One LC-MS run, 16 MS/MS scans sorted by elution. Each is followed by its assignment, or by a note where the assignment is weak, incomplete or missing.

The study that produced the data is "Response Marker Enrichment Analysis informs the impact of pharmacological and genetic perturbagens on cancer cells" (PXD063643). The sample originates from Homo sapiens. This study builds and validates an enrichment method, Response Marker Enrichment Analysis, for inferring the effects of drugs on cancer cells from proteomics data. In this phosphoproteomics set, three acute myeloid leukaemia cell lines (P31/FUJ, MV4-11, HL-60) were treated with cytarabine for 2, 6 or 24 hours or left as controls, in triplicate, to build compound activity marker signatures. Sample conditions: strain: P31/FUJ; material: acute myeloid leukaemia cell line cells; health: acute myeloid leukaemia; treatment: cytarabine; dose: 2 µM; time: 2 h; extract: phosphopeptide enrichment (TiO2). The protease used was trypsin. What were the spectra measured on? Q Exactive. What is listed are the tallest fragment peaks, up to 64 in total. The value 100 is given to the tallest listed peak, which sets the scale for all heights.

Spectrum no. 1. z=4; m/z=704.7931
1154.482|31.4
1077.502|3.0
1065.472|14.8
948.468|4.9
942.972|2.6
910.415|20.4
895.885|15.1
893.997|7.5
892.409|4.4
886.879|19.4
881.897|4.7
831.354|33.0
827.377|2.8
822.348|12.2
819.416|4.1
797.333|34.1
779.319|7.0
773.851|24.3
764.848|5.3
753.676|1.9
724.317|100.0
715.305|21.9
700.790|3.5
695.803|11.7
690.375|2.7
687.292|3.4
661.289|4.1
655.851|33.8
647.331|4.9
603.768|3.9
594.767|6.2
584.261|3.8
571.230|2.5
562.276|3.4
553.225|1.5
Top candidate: ESEDKPEIEDVGS[Phospho]DEEEEKKDGDK (98%)
Chemical formula: C110H175N28O56P
Theoretical neutral mass: 2815.1444 Da
Bonds covered: 7 of 23
Protein match: Heat shock protein HSP 90-alpha (HSP90AA1, P07900)
Species: Homo sapiens
Matched peaks: y5 = 562.276 | b5-H2O = 571.230 | y10-H2O^2 = 594.767 | y10^2 = 603.768 | y11^2 = 661.289 | y6 = 690.375 | y12-H3PO4^2 = 695.803 | y13-H3PO4^2 = 724.317 | y14-H3PO4^2 = 773.851 | b7-H2O = 797.333 | y7 = 819.416 | y15-H3PO4^2 = 831.354 | y16-H3PO4^2 = 895.885 | b8-H2O = 910.415 | y8 = 948.468 | y19-H3PO4^2 = 1065.472 | y9 = 1077.502 | b10-H2O = 1154.482

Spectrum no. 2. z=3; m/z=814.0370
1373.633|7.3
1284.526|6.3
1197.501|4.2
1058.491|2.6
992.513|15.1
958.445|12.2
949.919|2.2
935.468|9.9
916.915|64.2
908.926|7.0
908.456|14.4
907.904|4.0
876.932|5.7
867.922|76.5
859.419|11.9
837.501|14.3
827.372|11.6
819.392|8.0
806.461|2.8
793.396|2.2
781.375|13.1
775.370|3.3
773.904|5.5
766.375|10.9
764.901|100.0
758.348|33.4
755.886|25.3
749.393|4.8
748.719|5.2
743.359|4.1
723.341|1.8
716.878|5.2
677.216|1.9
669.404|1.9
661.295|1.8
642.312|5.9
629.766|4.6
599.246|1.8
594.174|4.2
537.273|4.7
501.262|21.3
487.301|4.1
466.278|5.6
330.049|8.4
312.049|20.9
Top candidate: VKAQT[Phospho]PPGPSLSGSKS[Phospho]PC[Carbamidomethyl]PQEK (85%); else VKAQT[Phospho]PPGPSLSGS[Phospho]KSPC[Carbamidomethyl]PQEK (5%)
The peaks do not settle the modification site.
Chemical formula: C97H164N28O39P2S
Theoretical neutral mass: 2439.0906 Da
Bonds covered: 7 of 21
Protein match: Serine/arginine repetitive matrix protein 2 (SRRM2, Q9UQ35)
Species: Homo sapiens
Matched peaks for the first candidate: y4 = 501.262 | y10^2 = 599.246 | b13-NH3^2 = 642.312 | y5 = 661.295 | y6 = 758.348 | prec-H3PO4^3 = 781.375 | y16-H3PO4^2 = 819.392 | y7-H3PO4 = 827.372 | b8 = 859.419 | y17-H3PO4^2 = 867.922 | y17-H2O^2 = 907.904 | y17^2 = 916.915 | y18-H3PO4^2 = 958.445 | y10 = 1197.501 | y11 = 1284.526

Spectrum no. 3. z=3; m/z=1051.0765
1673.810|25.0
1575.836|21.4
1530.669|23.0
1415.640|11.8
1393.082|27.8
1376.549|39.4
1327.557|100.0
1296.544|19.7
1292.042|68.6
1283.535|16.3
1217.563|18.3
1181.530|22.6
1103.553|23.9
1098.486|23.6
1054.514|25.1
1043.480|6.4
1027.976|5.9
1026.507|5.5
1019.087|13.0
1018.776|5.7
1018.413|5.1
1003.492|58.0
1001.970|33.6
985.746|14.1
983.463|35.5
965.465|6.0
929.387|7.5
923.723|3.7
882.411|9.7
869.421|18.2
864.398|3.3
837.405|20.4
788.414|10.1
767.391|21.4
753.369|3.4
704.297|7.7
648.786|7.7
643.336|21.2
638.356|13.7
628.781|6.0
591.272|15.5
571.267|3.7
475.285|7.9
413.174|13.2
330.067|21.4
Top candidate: GLMAGGRPEGQYS[Phospho]EDEDT[Phospho]DTDEYKEAK (95%)
Chemical formula: C123H189N33O58P2S
Theoretical neutral mass: 3150.2050 Da
Bonds covered: 10 of 26
Protein match: Chaperone Ric-8A (RIC8A, Q9NPQ8)
Species: Homo sapiens
Matched peaks: y4 = 475.285 | y10-H3PO4^2 = 591.272 | y5 = 638.356 | b7 = 643.336 | y11-H3PO4^2 = 648.786 | y6 = 767.391 | y7-H2O = 864.398 | b9 = 869.421 | y7 = 882.411 | y8-H2O = 965.465 | y8 = 983.463 | prec-H3PO4^3 = 1018.413 | a11 = 1026.507 | b11 = 1054.514 | y9 = 1098.486 | y10-H3PO4 = 1181.530 | b12 = 1217.563 | y11-H3PO4 = 1296.544 | y11-H2O = 1376.549 | b14-H3PO4 = 1415.640 | b15-H3PO4 = 1530.669

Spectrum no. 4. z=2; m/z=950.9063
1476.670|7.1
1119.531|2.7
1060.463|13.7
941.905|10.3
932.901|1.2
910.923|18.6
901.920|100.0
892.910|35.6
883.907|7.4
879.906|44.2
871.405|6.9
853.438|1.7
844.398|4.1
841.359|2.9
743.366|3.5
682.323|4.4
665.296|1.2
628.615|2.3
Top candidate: RTS[Phospho]STLDSEGTFNSYR (30%); else RT[Phospho]SSTLDSEGTFNSYR (10%); else RTSS[Phospho]TLDSEGTFNSYR (10%); else RTSST[Phospho]LDSEGTFNSYR (5%); else none of these (45%)
The peaks do not settle the modification site.
Matched peaks for the first candidate: b7-H3PO4 = 743.366 | b7 = 841.359 | y7 = 844.398 | prec-H3PO4^2 = 901.920 | prec-H2O^2 = 941.905 | y9 = 1060.463 | y13 = 1476.670

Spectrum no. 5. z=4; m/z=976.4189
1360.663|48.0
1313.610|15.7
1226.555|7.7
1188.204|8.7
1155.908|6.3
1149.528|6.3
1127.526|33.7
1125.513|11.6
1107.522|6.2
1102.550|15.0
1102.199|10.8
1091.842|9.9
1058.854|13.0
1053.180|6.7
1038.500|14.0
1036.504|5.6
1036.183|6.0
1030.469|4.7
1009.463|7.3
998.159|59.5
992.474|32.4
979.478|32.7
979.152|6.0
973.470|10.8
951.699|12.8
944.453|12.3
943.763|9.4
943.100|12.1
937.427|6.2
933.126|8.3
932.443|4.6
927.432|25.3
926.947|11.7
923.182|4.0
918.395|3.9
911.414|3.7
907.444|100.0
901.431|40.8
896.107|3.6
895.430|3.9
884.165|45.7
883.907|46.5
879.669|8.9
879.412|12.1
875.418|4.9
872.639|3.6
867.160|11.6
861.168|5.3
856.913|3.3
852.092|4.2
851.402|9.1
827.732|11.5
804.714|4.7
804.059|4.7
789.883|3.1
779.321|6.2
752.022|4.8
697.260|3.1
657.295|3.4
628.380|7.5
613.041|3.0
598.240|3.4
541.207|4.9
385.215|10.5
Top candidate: SS[Phospho]SC[Carbamidomethyl]ES[Phospho]LGSQPAAARPPSVDSLSSASTSHSENSVHTK (15%); else SSS[Phospho]C[Carbamidomethyl]ES[Phospho]LGSQPAAARPPSVDSLSSASTSHSENSVHTK (15%); else SS[Phospho]S[Phospho]C[Carbamidomethyl]ESLGSQPAAARPPSVDSLSSASTSHSENSVHTK (10%); else SS[Phospho]SC[Carbamidomethyl]ESLGS[Phospho]QPAAARPPSVDSLSSASTSHSENSVHTK (10%); else none of these (50%)
The peaks do not settle the modification site.
Matched peaks for the first candidate: y3 = 385.215 | y12^2 = 657.295 | y22^3 = 752.022 | y23^3 = 804.059 | y24^3 = 827.732 | y25^3 = 851.402 | y8 = 901.431 | y27^3 = 907.444 | y18^2 = 937.427 | y29^3 = 979.152 | y30^3 = 998.159 | y20^2 = 1030.469 | y9 = 1038.500 | y10-H2O = 1107.522 | y10 = 1125.513 | y22^2 = 1127.526 | y11 = 1226.555 | y12 = 1313.610 | y27^2 = 1360.663

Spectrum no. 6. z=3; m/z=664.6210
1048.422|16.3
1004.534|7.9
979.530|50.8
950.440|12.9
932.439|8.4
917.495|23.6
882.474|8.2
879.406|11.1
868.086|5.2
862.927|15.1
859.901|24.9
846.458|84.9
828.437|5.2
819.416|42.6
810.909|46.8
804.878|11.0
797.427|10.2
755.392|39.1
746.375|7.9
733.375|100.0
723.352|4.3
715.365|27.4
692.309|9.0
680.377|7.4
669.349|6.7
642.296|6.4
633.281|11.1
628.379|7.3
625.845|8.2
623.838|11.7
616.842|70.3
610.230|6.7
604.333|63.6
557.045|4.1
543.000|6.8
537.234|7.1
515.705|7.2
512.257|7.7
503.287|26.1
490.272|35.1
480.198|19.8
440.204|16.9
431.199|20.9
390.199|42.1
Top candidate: AS[Phospho]QSRPNS[Phospho]SALETLGGEK (40%); else ASQS[Phospho]RPNS[Phospho]SALETLGGEK (35%); else AS[Phospho]QSRPNSS[Phospho]ALETLGGEK (10%); else ASQS[Phospho]RPNSS[Phospho]ALETLGGEK (10%)
The peaks do not settle the modification site.
Protein match: Serine/threonine-protein kinase 10 (STK10, O94804)
Species: Homo sapiens
Matched peaks for the first candidate: y4 = 390.199 | y5 = 503.287 | b5-H3PO4 = 512.257 | y6 = 604.333 | b5 = 610.230 | y7-H2O = 715.365 | b7-H3PO4 = 723.352 | y7 = 733.375 | y15-NH3^2 = 804.878 | y8-H2O = 828.437 | y8 = 846.458 | y9 = 917.495 | y10 = 1004.534 | b10-H3PO4 = 1048.422

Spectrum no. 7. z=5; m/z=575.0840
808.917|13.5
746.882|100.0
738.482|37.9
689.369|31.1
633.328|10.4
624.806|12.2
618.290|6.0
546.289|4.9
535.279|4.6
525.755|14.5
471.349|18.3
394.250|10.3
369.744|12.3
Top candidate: KPPAPPS[Phospho]PVQSQSPSTNWS[Phospho]PAVPVKK (20%); else KPPAPPS[Phospho]PVQSQS[Phospho]PSTNWSPAVPVKK (15%); else KPPAPPSPVQSQS[Phospho]PSTNWS[Phospho]PAVPVKK (10%); else none of these (55%)
The peaks do not settle the modification site.
Matched peaks for the first candidate: y7^2 = 369.744 | b4 = 394.250 | y9^2 = 546.289 | y7 = 738.482

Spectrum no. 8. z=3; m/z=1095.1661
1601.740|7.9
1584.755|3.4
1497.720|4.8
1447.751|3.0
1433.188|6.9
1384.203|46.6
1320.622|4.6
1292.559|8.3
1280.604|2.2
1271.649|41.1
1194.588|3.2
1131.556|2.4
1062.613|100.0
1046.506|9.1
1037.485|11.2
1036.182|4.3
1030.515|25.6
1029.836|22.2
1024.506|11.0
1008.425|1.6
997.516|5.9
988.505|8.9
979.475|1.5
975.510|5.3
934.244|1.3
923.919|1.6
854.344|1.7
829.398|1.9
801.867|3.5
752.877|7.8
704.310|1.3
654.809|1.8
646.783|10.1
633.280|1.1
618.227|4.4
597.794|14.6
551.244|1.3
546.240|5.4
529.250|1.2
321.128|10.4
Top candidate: HGGS[Phospho]PQPLATTPLSQEPVNPPSEAS[Phospho]PTRDR (45%); else HGGS[Phospho]PQPLATTPLSQEPVNPPS[Phospho]EASPTRDR (10%); else HGGS[Phospho]PQPLATTPLSQEPVNPPSEASPT[Phospho]RDR (5%); else none of these (40%)
The peaks do not settle the modification site.
Matched peaks for the first candidate: b4-H3PO4 = 321.128 | b6-H3PO4 = 546.240 | y11-H3PO4^2 = 597.794 | y11^2 = 646.783 | y12-H3PO4^2 = 654.809 | b14-NH3^2 = 704.310 | y14-H3PO4^2 = 752.877 | y14^2 = 801.867 | b8 = 854.344 | b10-H2O = 1008.425 | y11-H3PO4 = 1194.588 | y24-H3PO4^2 = 1271.649 | y11 = 1292.559 | y24^2 = 1320.622 | y26-H3PO4^2 = 1384.203 | y26^2 = 1433.188

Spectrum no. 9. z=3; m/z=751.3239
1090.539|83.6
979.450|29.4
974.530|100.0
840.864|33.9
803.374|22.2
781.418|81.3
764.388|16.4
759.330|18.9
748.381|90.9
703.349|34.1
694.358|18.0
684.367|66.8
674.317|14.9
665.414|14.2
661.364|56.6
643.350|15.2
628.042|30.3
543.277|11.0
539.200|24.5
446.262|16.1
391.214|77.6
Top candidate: S[Phospho]PTPPSSAGLGS[Phospho]NSAPPIPDSR (10%); else S[Phospho]PTPPSSAGLGSNS[Phospho]APPIPDSR (10%); else S[Phospho]PT[Phospho]PPSSAGLGSNSAPPIPDSR (10%); else SPT[Phospho]PPSSAGLGS[Phospho]NSAPPIPDSR (5%); else none of these (65%)
The peaks do not settle the modification site.
Matched peaks for the first candidate: y7^2 = 391.214 | y6 = 684.367 | y7-NH3 = 764.388 | y7 = 781.418 | y16^2 = 803.374

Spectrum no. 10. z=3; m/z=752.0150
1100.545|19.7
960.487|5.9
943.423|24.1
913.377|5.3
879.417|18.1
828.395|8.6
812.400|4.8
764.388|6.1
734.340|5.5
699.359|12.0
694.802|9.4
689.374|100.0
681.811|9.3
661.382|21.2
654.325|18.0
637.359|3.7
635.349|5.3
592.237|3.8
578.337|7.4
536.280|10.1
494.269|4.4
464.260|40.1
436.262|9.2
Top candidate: [Gln->pyro-Glu]-QRPVPQPSSAS[Phospho]LDEYTLM[Oxidation]R (50%); else [Gln->pyro-Glu]-QRPVPQPSS[Phospho]ASLDEYTLM[Oxidation]R (20%); else [Gln->pyro-Glu]-QRPVPQPS[Phospho]SASLDEYTLM[Oxidation]R (20%)
The peaks do not settle the modification site.
Protein match: Insulin receptor substrate 2 (IRS2, Q9Y4H2)
Species: Homo sapiens
Matched peaks for the first candidate: b4 = 464.260 | y4 = 536.280 | y5-CH4SO = 635.349 | a6 = 661.382 | b6 = 689.374 | y5 = 699.359 | y13-H3PO4^2 = 734.340 | y6 = 828.395 | y7-CH4SO = 879.417 | y7 = 943.423 | b9 = 960.487 | b11-H3PO4 = 1100.545

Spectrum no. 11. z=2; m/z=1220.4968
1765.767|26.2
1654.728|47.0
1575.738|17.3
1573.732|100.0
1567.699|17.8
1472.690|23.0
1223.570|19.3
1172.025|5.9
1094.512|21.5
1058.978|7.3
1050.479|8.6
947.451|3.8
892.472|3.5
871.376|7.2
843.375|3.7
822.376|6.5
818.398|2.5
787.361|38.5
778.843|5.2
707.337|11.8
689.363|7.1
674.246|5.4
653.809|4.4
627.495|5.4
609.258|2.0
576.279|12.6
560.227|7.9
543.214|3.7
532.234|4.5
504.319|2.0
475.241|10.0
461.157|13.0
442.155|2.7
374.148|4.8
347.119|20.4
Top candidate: WC[Carbamidomethyl]NVQSTQDEFEELTMS[Phospho]QK (75%); else WC[Carbamidomethyl]NVQSTQDEFEELT[Phospho]MSQK (20%)
The peaks do not settle the modification site.
Protein match: Deoxycytidine kinase (DCK, P27707)
Species: Homo sapiens
Matched peaks for the first candidate: b2 = 347.119 | int C[Carbamidomethyl]NV = 374.148 | b3 = 461.157 | y4-H3PO4 = 475.241 | a4 = 532.234 | b4 = 560.227 | y5-H3PO4 = 576.279 | y5 = 674.246 | y6-H3PO4 = 689.363 | y7-H3PO4 = 818.398 | y8-H3PO4 = 947.451 | y9-H3PO4 = 1094.512 | y10-H3PO4 = 1223.570 | y13-H3PO4 = 1567.699 | y14-H3PO4 = 1654.728

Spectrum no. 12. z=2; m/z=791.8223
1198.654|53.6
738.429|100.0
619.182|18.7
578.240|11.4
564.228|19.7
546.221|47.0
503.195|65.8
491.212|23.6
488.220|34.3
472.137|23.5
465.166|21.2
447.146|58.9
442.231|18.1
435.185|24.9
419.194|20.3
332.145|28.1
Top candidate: IDFDSVSSIM[Oxidation]AS[Phospho]SQ (40%); else IDFDSVSSIM[Oxidation]ASS[Phospho]Q (35%); else IDFDSVS[Phospho]SIM[Oxidation]ASSQ (5%); else IDFDSVSS[Phospho]IM[Oxidation]ASSQ (5%)
The peaks do not settle the modification site.
Protein match: Eukaryotic translation initiation factor 3 subunit K (EIF3K, Q9UBQ5)
Species: Homo sapiens
Matched peaks for the first candidate: y4 = 472.137 | b4 = 491.212 | b5 = 578.240 | y5 = 619.182

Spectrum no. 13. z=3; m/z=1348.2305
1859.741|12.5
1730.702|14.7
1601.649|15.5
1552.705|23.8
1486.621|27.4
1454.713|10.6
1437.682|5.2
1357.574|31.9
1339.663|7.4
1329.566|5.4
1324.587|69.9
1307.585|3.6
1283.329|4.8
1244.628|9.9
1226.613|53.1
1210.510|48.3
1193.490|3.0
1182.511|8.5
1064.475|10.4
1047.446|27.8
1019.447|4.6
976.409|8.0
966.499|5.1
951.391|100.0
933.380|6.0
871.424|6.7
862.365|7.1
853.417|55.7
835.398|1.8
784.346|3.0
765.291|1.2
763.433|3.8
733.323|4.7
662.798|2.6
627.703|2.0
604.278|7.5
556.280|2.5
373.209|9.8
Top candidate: RANFDEENAYFEDEEEDSSNVDLPYIPAENS[Phospho]PTR (85%); else RANFDEENAYFEDEEEDSSNVDLPYIPAENSPT[Phospho]R (10%)
The peaks do not settle the modification site.
Chemical formula: C169H245N44O70P
Theoretical neutral mass: 4041.6702 Da
Bonds covered: 16 of 33
Protein match: ATP-dependent RNA helicase DDX42 (DDX42, Q86XP3)
Species: Homo sapiens
Matched peaks for the first candidate: y5-H3PO4 = 556.280 | b5 = 604.278 | y11^2 = 662.798 | b6 = 733.323 | y6-H2O = 765.291 | y8-H3PO4 = 853.417 | b7 = 862.365 | y8-H2O = 933.380 | y8 = 951.391 | y9-H3PO4 = 966.499 | b8 = 976.409 | y18-NH3^2 = 1019.447 | b9 = 1047.446 | y9 = 1064.475 | a10 = 1182.511 | b10-NH3 = 1193.490 | b10 = 1210.510 | y11-H3PO4 = 1226.613 | y11 = 1324.587 | b11 = 1357.574 | y12 = 1437.682 | y13-H3PO4 = 1454.713 | b12 = 1486.621 | y13 = 1552.705 | b13 = 1601.649 | b14 = 1730.702 | b15 = 1859.741

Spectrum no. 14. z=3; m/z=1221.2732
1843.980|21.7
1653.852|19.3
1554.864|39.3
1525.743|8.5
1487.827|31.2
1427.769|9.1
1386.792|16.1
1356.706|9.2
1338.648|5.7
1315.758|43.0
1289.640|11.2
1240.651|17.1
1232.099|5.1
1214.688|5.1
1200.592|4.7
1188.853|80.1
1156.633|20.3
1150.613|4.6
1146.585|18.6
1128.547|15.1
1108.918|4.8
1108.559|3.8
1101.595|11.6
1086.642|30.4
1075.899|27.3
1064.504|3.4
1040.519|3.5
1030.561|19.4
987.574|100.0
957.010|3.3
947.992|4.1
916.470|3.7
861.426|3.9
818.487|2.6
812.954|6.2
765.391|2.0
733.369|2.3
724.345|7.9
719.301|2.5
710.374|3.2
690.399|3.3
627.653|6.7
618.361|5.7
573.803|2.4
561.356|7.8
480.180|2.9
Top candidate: TAS[Phospho]PLPLRPDAPVEKS[Phospho]PEETATQVPSLESLTLK (60%); else T[Phospho]ASPLPLRPDAPVEKS[Phospho]PEETATQVPSLESLTLK (30%)
The peaks do not settle the modification site.
Protein match: Chromodomain-helicase-DNA-binding protein 8 (CHD8, Q9HCK8)
Species: Homo sapiens
Matched peaks for the first candidate: y5 = 561.356 | y6 = 690.399 | b8-H3PO4 = 818.487 | b16-H3PO4^2 = 861.426 | b8 = 916.470 | y9 = 987.574 | b10-H3PO4 = 1030.561 | y10 = 1086.642 | b11-H3PO4 = 1101.595 | b10 = 1128.547 | y11 = 1214.688 | y22^2 = 1232.099 | y12 = 1315.758 | y13 = 1386.792 | y14 = 1487.827 | b15-H3PO4 = 1554.864

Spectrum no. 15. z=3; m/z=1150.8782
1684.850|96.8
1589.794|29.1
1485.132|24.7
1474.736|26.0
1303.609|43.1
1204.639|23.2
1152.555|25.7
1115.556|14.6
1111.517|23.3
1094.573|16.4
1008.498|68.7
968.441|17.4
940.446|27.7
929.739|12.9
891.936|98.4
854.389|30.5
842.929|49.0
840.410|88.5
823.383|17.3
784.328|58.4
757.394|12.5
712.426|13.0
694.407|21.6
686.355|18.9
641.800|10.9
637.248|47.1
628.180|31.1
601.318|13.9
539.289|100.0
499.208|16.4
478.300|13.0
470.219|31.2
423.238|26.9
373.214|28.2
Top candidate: ILDPNTGEPAPVLSS[Phospho]PPPADVSTFLAFPS[Phospho]PEK (60%); else ILDPNTGEPAPVLS[Phospho]SPPPADVSTFLAFPS[Phospho]PEK (25%)
The peaks do not settle the modification site.
Protein match: Ran GTPase-activating protein 1 (RANGAP1, P46060)
Species: Homo sapiens
Matched peaks for the first candidate: y3 = 373.214 | int PAPVL = 478.300 | y5-H3PO4 = 539.289 | y5 = 637.248 | y6-H3PO4 = 686.355 | y7-H3PO4 = 757.394 | y6 = 784.328 | b8-NH3 = 823.383 | b8 = 840.410 | y16-H3PO4^2 = 842.929 | y16^2 = 891.936 | y17^2 = 940.446 | y8 = 968.441 | b10 = 1008.498 | b12 = 1204.639 | y11 = 1303.609 | y16-H3PO4 = 1684.850

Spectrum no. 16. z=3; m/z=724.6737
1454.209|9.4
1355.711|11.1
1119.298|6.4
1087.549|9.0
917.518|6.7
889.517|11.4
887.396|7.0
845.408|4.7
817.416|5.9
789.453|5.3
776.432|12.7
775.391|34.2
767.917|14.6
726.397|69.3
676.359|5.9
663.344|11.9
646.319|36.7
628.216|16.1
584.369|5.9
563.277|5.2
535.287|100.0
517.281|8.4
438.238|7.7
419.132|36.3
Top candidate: [Acetyl]-AAASVT[Phospho]PPGS[Phospho]LELLQPGFSK (65%); else [Acetyl]-AAAS[Phospho]VTPPGS[Phospho]LELLQPGFSK (20%)
The peaks do not settle the modification site.
Protein match: TNF receptor-associated factor 2 (TRAF2, Q12933)
Species: Homo sapiens
Matched peaks for the first candidate: int PPGS[Phospho] = 419.132 | y4 = 438.238 | y5-H2O = 517.281 | y5 = 535.287 | y6-NH3 = 646.319 | y6 = 663.344 | y14-H3PO4^2 = 726.397 | y14^2 = 775.391 | y7 = 776.432 | y8 = 889.517